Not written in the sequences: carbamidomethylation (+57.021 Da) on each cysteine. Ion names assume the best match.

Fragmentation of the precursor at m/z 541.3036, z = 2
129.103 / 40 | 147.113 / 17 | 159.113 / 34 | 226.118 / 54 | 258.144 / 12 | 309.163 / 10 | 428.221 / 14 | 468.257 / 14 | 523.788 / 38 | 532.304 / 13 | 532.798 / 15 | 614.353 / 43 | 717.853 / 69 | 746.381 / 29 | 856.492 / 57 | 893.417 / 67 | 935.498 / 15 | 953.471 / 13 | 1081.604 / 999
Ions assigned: y1+ +K = 147.11, y5+ = 614.35, y7+ +NK = 856.49, b2+ +PQ = 226.12, b4+ +NK = 468.26, b8+ = 935.50, y1-H2O+ = 129.10, y2-NH3+ = 258.14, parent-H2O++ = 532.30, parent+ = 1081.60
Peptide call: PQNKPELQK
Certainty: 75%
Observed mass: 1080.593 Da

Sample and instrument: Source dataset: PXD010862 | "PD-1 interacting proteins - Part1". The sample was taken from Mus musculus. Sample conditions: material: CD4+ effector T cells; extract: Strep-Tactin affinity purification of PD-1 complexes. Proteins were proteolysed with trypsin. For these measurements the instrument was Orbitrap Fusion Lumos. Note that fragments of known charge are reported as if singly charged.